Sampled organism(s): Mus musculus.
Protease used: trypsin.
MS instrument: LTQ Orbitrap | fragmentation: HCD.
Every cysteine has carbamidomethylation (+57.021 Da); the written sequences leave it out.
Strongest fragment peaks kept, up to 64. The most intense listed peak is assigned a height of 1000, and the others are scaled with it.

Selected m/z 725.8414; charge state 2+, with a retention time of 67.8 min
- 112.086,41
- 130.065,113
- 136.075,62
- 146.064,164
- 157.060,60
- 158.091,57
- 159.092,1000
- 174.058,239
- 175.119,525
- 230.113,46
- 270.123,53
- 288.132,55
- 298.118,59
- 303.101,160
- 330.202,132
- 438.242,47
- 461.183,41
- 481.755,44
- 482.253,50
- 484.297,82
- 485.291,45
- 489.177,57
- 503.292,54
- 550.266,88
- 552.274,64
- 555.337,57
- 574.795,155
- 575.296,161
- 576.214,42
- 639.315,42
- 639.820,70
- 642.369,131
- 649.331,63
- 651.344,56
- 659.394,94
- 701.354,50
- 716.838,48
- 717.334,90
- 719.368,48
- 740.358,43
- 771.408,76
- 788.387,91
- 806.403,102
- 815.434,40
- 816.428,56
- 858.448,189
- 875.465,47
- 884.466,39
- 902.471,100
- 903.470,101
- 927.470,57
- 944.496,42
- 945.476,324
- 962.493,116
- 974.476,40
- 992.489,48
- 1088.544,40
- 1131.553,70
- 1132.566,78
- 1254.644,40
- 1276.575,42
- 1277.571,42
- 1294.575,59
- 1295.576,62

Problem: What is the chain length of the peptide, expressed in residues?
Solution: 12 amino acid residues.

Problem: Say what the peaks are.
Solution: imm(R-NH3) (112.086), a1 (146.064), y1-NH3 (158.091), imm(W) (159.092), b1 (174.058), y1 (175.119), internal SAA (230.113), b2 (303.101), y6 2+ (330.202), y8 2+ (438.242), a3 (461.183), y9 2+ (481.755), y9 2+ isotope (482.253), y4-NH3 (484.297), b3 (489.177), y5-NH3 (555.337), y10 2+ (574.795), y10 2+ isotope (575.296), b4 (576.214), y11 2+ (639.315), y6-NH3 (642.369), y6 (659.394), precursor-H2O 2+ (716.838), precursor-NH3 2+ (717.334), y7-NH3 (771.408), y8-NH3 (858.448), y8 (875.465), y9-H2O (944.496), y9-NH3 (945.476), y9 (962.493), y10-NH3 (1131.553), y10-NH3 isotope (1132.566), b11 (1276.575), b11 isotope (1277.571)

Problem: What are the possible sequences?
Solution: (ac)-MEWSSESAAVRR
Reliability: 99%

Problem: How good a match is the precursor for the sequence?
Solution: The calculated m/z comes out at 725.8408, for an error of +0.8 ppm.

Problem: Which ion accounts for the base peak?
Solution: The peak at m/z 159.092 is the ion imm(W), which here means the immonium ion of tryptophan.

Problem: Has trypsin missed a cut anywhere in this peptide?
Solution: Uncut after R11; total 1.

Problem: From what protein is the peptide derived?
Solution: Endoplasmic reticulum metallopeptidase 1 (Ermp1, Q3UVK0), residues 1 to 12.